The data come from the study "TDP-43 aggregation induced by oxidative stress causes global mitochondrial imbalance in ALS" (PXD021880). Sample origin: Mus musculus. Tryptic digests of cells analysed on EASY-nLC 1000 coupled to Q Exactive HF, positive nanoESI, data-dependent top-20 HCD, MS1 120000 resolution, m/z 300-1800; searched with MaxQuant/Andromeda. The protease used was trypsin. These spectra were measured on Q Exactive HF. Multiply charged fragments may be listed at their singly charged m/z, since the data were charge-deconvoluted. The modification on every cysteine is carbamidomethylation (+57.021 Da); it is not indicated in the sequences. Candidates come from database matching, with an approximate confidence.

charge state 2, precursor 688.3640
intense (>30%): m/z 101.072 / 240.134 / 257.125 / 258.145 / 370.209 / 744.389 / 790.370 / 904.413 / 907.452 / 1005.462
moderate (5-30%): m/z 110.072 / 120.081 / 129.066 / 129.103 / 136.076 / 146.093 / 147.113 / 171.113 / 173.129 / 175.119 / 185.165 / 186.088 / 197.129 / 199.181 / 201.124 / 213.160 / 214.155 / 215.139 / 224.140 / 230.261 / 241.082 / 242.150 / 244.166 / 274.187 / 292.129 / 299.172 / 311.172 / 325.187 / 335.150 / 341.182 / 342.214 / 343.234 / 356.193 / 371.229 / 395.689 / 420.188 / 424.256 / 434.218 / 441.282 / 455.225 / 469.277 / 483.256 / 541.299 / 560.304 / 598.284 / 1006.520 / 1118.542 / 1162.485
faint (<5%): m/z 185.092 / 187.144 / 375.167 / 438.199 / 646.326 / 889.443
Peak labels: 147.113 [y1] | 560.304 [y6] | 744.389 [y8] | 907.452 [y9] | 1006.520 [y10] | 129.066 [b2] | 257.125 [b3] | 370.209 [b4] | 469.277 [b5] | 129.103 [y1-H2O] | 889.443 [y9-H2O] | 101.072 [a2] | 342.214 [a4] | 441.282 [a5] | 186.088 [internal GGA] | 242.150 [internal GAL] | 299.172 [internal GQL] | 483.256 [internal PSGGAL] | 136.076 [Imm-Y]
Top hit: AGQLVYPSGGALDK
Confidence: 99%
PTMs: none
Molecular formula: C61H98N16O20
Share of listed intensity explained: 42%
Protein: TATA box-binding protein-associated factor RNA polymerase I subunit C (Taf1c, Q6PDZ2)
Residues: 227-240
Protein's organism: Mus musculus
Observed mass: 1374.713 Da
Residues the ladder does not order: A1-G2, P7-S8, G9-D13